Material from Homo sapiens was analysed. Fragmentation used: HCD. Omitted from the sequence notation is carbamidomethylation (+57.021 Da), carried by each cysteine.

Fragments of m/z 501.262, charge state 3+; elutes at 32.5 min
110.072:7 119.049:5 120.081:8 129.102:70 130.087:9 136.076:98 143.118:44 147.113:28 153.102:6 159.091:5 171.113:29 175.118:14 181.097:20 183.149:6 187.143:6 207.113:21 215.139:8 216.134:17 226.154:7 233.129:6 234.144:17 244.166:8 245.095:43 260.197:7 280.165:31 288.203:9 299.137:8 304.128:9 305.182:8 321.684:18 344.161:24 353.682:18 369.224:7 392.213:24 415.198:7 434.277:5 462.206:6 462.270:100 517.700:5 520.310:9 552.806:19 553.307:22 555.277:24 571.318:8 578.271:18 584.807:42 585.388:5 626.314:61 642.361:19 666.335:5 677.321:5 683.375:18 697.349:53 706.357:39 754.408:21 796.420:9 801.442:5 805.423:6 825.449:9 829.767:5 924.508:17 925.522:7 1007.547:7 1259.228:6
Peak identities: y1-H2O 129.102, y1-NH3 130.087, imm(Y) 136.076, int. VA-CO 143.118, y1 147.113, int. VA 171.113, y2-H2O 216.134, y2 234.144, int. PM(ox) 245.095, b5^2+ 280.165, y3 305.182, int. PM(ox)V 344.161, b6^2+ 353.682, y4 392.213, int. PM(ox)VA 415.198, a4 434.277, b4 462.270, y5 555.277, y6 626.314, b6-CH4SO 642.361, y7 697.349, b6 706.357, y8 796.420, b7 805.423
Suggested sequence: KVAYPM(ox)VAAYSASK
Estimated probability: 0.99
Other contenders: n/a
From protein: 11-beta-hydroxysteroid dehydrogenase 1 (HSD11B1, P28845); Position in protein: 174-187; Precursor neutral mass: 1500.764 Da; Stretches of unproven order: K1-Y4